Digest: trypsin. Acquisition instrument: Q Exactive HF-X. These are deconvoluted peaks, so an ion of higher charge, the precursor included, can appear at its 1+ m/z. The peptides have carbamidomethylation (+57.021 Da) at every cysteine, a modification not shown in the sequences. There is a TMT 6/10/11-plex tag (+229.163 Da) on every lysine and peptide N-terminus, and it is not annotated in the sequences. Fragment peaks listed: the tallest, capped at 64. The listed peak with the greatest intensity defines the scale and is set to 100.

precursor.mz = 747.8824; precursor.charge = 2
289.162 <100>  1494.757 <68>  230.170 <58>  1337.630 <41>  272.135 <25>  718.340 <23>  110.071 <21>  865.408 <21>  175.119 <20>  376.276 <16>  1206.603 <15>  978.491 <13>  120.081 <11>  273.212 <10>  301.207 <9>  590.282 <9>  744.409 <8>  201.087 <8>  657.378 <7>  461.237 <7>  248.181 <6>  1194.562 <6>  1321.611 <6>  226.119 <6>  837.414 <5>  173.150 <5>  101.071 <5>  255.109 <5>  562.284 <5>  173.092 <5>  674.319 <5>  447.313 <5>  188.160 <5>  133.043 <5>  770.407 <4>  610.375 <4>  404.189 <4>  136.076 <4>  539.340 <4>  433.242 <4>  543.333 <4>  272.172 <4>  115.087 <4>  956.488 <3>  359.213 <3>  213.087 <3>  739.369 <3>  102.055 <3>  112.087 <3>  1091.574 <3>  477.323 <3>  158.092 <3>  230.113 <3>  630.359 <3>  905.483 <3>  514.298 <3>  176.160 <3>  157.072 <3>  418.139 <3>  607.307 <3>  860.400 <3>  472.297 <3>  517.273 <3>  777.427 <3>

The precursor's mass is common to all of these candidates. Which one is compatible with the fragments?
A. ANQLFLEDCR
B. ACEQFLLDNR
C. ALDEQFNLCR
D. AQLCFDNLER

B
Matching the b and y ions to the spectrum gives 3 for A, 16 for B, 5 for C and 3 for D.

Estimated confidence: firm
Interpreted peaks:
- y1, 175.119
- y2, 289.162
- y3, 404.189
- y4, 517.273
- y5, 630.359
- y6, 777.427
- y7, 905.483
- y9, 1194.562
- b1, 301.207
- b2, 461.237
- b3, 590.282
- b4, 718.340
- b5, 865.408
- b6, 978.491
- b7, 1091.574
- b8, 1206.603
- y1-NH3, 158.092
- y2-NH3, 272.135
- a1, 273.212
- a2, 433.242
- a3, 562.284
- a5, 837.414
- p-NH3 2+, 739.369
- p, 1494.757
- int(CEQ), 418.139
- imm. Q, 101.071
- imm. E, 102.055
- imm. R-NH3, 112.087
- imm. F, 120.081
- imm. C(cam), 133.043
- intact tag, 230.170